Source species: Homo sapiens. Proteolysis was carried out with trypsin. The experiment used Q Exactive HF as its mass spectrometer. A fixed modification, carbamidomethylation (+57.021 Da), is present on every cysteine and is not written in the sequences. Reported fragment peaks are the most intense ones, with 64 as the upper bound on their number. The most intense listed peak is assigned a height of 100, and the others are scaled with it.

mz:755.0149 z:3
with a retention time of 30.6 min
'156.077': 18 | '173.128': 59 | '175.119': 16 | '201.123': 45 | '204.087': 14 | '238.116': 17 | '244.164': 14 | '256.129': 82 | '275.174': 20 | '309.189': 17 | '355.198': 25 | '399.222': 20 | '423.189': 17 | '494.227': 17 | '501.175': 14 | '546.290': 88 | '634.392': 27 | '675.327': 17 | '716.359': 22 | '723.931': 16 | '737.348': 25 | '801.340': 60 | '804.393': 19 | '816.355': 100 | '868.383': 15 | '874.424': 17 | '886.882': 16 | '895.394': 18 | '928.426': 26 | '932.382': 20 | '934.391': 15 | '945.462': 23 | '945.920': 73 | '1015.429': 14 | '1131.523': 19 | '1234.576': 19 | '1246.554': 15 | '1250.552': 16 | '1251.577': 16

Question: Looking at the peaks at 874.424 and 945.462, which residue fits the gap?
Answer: Gap of 71.038 observed, consistent with residue mass 71.037 for alanine (A).

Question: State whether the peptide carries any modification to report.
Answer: Negative.

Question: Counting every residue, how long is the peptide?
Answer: 20 residues.

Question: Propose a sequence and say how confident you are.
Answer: ATTVTGTPCQDWAAQEPHRH
Confidence in the match: very strong
Could also be: none close

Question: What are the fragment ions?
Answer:
y1 156.077
int. TV-CO 173.128
int. TV 201.123
b3-H2O 256.129
b4-H2O 355.198
int. PCQD 501.175
y4 546.290
y5 675.327
y13^2+ 816.355
y7 874.424
y15-NH3^2+ 886.882
y15^2+ 895.394
y8-NH3 928.426
y8 945.462
y16^2+ 945.920
y9 1131.523
y10 1246.554